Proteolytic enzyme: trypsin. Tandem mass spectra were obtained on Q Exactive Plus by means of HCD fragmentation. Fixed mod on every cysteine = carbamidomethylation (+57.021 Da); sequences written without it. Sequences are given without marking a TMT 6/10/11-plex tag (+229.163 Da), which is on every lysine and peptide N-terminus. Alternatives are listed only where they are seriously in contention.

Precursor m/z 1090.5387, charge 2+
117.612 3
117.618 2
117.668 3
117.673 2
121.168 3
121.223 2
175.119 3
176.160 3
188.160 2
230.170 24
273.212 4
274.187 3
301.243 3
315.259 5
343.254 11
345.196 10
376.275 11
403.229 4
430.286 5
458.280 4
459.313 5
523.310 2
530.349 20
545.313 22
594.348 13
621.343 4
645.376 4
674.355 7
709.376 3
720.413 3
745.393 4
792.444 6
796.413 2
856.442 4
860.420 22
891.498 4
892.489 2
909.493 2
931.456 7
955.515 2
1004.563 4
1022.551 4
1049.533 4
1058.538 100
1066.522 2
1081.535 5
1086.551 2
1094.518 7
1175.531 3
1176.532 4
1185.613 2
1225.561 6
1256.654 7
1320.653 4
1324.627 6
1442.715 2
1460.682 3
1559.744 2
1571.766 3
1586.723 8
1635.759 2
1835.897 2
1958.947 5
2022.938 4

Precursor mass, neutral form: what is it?
A neutral mass of 2179.063 Da follows from (m/z − 1.00728) × 2.

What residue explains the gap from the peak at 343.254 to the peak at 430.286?
Peak-to-peak difference 87.032; matches serine (S), residue mass 87.032.

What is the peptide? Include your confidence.
1. LSDEADAYMVFDAM[Oxidation]K (99%)

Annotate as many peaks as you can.
| m/z | ion |
|---|---|
| 1058.54 | precursor-CH4SO++ |
| 230.17 | intact tag |
| 860.42 | b6 |
| 545.31 | b3 |
| 530.35 | y3-CH4SO |
| 594.35 | y3 |
| 376.28 | y1 |
| 343.25 | b1 |
| 1586.72 | b12 |
| 1094.52 | b8 |
| 674.36 | b4 |
| 931.46 | b7 |
| 1256.65 | y9-CH4SO |
| 1225.56 | b9 |
| 1324.63 | b10 |
| 792.44 | y5-CH4SO |
| 1081.54 | precursor-H2O++ |
| 315.26 | a1 |
| 430.29 | b2 |
| 459.31 | y2-CH4SO |
| 745.39 | b5 |
| 1022.55 | y7-CH4SO |
| 645.38 | y4-CH4SO |
| 1320.65 | y9 |
| 856.44 | y5 |
| 709.38 | y4 |
| 1571.77 | y12-CH4SO |
| 1442.72 | y11-CH4SO |
| 523.31 | y2 |
| 1086.55 | y7 |
| 1185.61 | y8-CH4SO |
| 955.52 | y6 |
| 1066.52 | a8 |
| 1635.76 | y12 |

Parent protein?
DNA-binding protein (DQK91_02455, A0A6P1ZLI1), residues 56 to 70.

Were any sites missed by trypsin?
Count: 0.

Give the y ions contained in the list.
y1, y2, y3, y4, y5, y6, y7, y9 and y12.